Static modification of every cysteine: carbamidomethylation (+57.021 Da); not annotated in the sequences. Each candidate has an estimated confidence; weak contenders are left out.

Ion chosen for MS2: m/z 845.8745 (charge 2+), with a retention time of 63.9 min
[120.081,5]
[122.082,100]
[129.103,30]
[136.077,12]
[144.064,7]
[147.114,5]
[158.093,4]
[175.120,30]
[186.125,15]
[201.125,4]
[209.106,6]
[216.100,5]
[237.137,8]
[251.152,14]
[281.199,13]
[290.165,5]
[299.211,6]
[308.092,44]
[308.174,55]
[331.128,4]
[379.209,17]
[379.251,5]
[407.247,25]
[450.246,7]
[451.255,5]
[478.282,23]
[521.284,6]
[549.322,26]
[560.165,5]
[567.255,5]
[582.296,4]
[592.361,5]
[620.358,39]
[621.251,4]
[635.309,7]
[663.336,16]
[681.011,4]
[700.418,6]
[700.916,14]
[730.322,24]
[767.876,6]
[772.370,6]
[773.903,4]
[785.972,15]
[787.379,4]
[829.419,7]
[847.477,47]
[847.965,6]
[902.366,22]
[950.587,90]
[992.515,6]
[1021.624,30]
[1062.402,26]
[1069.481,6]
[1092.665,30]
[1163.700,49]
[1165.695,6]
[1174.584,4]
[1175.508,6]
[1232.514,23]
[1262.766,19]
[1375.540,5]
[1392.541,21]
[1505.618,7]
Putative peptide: GKLCGLCGDYNYDR
Estimated probability: 65%
Not ruled out: GKLCGICGDYNYDR - 30%
Measured neutral mass: 1689.734 Da
Fragment ions, assuming the first: 175.120 (y1), 567.255 (y4), 730.322 (y5), 902.366 (y7), 1062.402 (y8), 1232.514 (y10), 1392.541 (y11), 1505.618 (y12), 186.125 (b2), 299.211 (b3), 158.093 (y1-NH3), 281.199 (b3-H2O), 136.077 (immonium Y)

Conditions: Organisms in this study: Ixodes scapularis and Oryctolagus cuniculus. Conditions of this sample: extract: urea protein extract, trypsin digest. Peptides were generated by digestion with trypsin. The measurements were made on Q Exactive HF.